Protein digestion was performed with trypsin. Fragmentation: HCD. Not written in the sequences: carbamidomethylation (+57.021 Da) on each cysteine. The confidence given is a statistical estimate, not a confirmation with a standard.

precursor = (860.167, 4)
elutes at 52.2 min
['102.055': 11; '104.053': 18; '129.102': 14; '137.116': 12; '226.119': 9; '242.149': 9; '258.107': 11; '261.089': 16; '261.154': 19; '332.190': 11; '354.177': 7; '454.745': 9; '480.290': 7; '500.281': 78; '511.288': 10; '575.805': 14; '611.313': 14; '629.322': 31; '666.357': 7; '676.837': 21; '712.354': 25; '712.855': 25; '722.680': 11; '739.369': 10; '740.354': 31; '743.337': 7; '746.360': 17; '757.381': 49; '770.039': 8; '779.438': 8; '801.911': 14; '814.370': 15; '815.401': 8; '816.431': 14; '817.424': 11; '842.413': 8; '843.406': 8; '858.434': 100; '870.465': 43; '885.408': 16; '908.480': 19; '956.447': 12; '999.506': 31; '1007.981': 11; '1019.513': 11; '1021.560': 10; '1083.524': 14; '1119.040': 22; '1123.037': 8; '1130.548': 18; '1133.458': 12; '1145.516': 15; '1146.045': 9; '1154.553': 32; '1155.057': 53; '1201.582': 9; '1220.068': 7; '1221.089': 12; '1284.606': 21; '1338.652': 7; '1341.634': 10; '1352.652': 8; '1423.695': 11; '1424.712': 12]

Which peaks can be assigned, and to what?
* 261.154 = y2 +NK
* 332.190 = y3 +A
* 500.281 = y5 +PA
* 629.322 = y6 +E
* 757.381 = y7 +Q
* 870.465 = y8 +I
* 999.506 = y9 +E
* 1130.548 = y10 +M
* 1201.582 = y11 +A
* 1007.981 = y18 2+
* 480.290 = b4
* 666.357 = b6 +GE
* 779.438 = b7 +I
* 908.480 = b8 +E
* 454.745 = b8 2+
* 1021.560 = b9 +I
* 511.288 = b9 2+
* 575.805 = b10 2+ +E
* 1352.652 = b12 +SD
* 676.837 = b12 2+
* 1423.695 = b13 +A
* 712.354 = b13 2+
* 1083.524 = b19 2+
* 722.680 = b19 3+
* 1119.040 = b20 2+ +A
* 746.360 = b20 3+
* 1154.553 = b21 2+ +A
* 770.039 = b21 3+
* 1220.068 = b22 2+ +M
* 1284.606 = b23 2+ +E
* 129.102 = y1-H2O
* 611.313 = y6-H2O
* 739.369 = y7-H2O
* 740.354 = y7-NH3
* 1146.045 = b21-NH3 2+
* 242.149 = int IQ
* 258.107 = int EQ
* 261.089 = int ME
* 354.177 = int PAAN
* 743.337 = int PMKEQE
* 102.055 = E immonium
* 104.053 = M immonium
* 712.855 = b13 2+ isotope
* 1155.057 = b21 2+ isotope

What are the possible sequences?
- ITHKGEIEIESDAPMKEQEAAMEIQEPAANK - confident

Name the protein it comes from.
PHD finger protein 3 (PHF3, Q92576), residues 1053 to 1083.

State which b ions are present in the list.
b4, b6, b7, b8, b9, b10, b12, b13, b19, b20, b21, b22 and b23.